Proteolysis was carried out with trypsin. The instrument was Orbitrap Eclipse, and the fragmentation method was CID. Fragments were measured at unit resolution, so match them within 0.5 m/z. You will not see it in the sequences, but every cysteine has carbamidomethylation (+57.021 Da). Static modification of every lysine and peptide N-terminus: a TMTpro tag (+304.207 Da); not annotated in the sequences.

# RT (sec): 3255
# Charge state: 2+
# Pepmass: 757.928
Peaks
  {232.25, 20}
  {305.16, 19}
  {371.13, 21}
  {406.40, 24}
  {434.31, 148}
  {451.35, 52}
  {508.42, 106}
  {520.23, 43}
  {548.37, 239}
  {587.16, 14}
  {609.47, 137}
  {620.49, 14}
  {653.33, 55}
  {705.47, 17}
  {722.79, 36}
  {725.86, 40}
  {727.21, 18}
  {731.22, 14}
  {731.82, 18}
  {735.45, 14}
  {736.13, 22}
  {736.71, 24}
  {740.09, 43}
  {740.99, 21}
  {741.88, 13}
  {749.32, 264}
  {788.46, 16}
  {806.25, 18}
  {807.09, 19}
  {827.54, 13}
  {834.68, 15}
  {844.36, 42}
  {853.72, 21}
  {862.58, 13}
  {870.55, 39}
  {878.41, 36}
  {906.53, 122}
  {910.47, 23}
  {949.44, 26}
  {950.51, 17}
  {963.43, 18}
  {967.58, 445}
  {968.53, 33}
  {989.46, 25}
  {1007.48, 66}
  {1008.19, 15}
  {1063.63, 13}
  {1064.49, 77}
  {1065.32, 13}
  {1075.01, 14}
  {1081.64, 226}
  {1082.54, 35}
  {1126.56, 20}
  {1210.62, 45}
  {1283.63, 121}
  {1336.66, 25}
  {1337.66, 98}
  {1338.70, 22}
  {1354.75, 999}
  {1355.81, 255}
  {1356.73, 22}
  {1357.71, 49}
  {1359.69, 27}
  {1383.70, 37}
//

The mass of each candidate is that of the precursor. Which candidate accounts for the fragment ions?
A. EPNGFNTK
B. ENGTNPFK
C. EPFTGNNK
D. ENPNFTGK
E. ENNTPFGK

(D)
For the b and y ions, the match counts are 6 for A, 7 for B, 6 for C, 11 for D and 9 for E.

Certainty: 0.99
Fragment annotation: 451.35: y1+, 508.42: y2+, 609.47: y3+, 870.55: y5+, 967.58: y6+, 1081.64: y7+, 434.31: b1+, 548.37: b2+, 906.53: b5+, 1007.48: b6+, 1064.49: b7+, 1063.63: y7-H2O+, 989.46: b6-H2O+, 406.40: a1+, 520.23: a2+, 968.53: y6+ iso1, 1065.32: b7+ iso1, 1082.54: y7+ iso1